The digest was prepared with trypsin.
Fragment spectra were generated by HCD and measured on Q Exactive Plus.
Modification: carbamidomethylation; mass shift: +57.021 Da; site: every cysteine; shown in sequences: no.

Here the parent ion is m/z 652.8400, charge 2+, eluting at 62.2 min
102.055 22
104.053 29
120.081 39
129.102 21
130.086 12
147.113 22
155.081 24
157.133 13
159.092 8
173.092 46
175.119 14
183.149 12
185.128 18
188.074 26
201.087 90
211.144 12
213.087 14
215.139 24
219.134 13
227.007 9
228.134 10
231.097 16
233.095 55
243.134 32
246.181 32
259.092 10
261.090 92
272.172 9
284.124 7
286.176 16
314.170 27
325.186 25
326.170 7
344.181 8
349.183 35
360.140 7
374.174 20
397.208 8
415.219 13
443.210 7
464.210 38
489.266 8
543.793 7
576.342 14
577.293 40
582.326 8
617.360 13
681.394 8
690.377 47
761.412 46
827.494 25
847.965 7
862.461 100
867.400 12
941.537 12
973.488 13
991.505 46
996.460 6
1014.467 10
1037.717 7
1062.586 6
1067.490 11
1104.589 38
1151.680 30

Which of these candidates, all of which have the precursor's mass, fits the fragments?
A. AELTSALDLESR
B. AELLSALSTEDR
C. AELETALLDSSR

Candidate C.

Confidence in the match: very strong, 99%
Fragment annotation: 175.119 is y1; 349.183 is y3; 464.210 is y4; 577.293 is y5; 690.377 is y6; 761.412 is y7; 862.461 is y8; 991.505 is y9; 1104.589 is y10; 201.087 is b2; 314.170 is b3; 443.210 is b4; 973.488 is y9-H2O; 543.793 is y10-H2O++; 173.092 is a2; 286.176 is a3; 415.219 is a4; 157.133 is internal-AL-CO; 185.128 is internal-AL; 213.087 is internal-ET-H2O; 215.139 is internal-EL-CO; 231.097 is internal-ET; 243.134 is internal-EL; 326.170 is internal-LET-H2O; 344.181 is internal-LET; 102.055 is imm. E